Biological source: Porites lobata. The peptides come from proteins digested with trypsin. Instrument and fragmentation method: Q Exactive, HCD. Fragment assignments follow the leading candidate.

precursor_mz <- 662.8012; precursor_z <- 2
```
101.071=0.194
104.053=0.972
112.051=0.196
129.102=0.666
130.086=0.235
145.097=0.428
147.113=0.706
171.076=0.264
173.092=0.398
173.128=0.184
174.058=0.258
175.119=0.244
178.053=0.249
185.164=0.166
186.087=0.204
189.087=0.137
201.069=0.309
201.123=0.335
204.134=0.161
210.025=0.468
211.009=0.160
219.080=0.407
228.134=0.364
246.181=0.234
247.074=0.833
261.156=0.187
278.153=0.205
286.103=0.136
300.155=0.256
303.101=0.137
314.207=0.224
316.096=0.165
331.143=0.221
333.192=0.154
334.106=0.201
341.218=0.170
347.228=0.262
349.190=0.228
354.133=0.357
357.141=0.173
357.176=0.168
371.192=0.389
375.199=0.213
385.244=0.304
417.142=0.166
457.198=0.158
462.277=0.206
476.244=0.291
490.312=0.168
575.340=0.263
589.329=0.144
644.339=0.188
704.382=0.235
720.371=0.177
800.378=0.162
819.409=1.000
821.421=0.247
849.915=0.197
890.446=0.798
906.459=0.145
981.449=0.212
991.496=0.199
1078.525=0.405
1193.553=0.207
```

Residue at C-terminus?
Lysine, written K.

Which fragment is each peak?
147.113: y1 +K, 204.134: y2 +G, 375.199: y4 +GN, 476.244: y5 +T, 589.329: y6 +I, 720.371: y7 +M, 821.421: y8 +T, 981.449: y9 +C[Carbamidomethyl], 186.087: b2 +AN, 129.102: y1-H2O, 130.086: y1-NH3, 104.053: immonium M

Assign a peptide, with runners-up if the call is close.
* ANGTC[Carbamidomethyl]TMITGNGK (very high, 99%)

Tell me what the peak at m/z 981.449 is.
The signal at m/z 981.449 corresponds to y9, namely the last 9 residues (CTMITGNGK), charge 1+.